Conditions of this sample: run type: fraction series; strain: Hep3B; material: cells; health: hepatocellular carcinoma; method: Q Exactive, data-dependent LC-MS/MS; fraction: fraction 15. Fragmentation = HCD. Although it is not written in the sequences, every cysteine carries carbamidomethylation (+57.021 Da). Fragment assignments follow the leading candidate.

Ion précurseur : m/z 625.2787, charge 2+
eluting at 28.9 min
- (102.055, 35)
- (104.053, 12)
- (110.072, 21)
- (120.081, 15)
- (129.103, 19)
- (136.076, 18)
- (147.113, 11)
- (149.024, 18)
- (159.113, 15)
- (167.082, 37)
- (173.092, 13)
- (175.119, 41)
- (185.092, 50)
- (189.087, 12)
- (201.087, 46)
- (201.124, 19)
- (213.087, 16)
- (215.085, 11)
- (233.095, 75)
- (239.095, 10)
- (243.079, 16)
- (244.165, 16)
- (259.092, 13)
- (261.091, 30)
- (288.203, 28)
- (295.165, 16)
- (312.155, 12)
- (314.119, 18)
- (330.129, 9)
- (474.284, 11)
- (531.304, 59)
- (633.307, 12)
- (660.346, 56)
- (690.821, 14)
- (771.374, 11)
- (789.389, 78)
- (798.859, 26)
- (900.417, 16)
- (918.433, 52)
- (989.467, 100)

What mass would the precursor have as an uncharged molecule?
1248.543 Da, where the mass equals 2 times (m/z − 1.00728).

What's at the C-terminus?
R, that is, arginine.

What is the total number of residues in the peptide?
A total of 10 residues.

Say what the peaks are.
y1 +R	175.119
y2 +I	288.203
y3 +W	474.284
y4 +G	531.304
y5 +E	660.346
y6 +E	789.389
y7 +E	918.433
y8 +A	989.467
b2 +EM	261.091
y6-H2O	771.374
y7-H2O	900.417
b2-H2O	243.079
b3-H2O	314.119
a1	102.055
a2	233.095
int. AE-CO	173.092
int. AE	201.087
int. EE	259.092
int. AEE	330.129
imm M	104.053

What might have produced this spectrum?
EMAEEEGWIR
Probability correct: 99%

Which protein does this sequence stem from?
Spectrin beta chain, non-erythrocytic 1 (SPTBN1, Q01082), residues 646 to 655.

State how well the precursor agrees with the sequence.
Calculated m/z 625.2795 implies an error of -1.3 ppm.

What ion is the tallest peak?
The ion observed at m/z 989.467 is y8. It represents the last 8 residues (AEEEGWIR), charge 1+.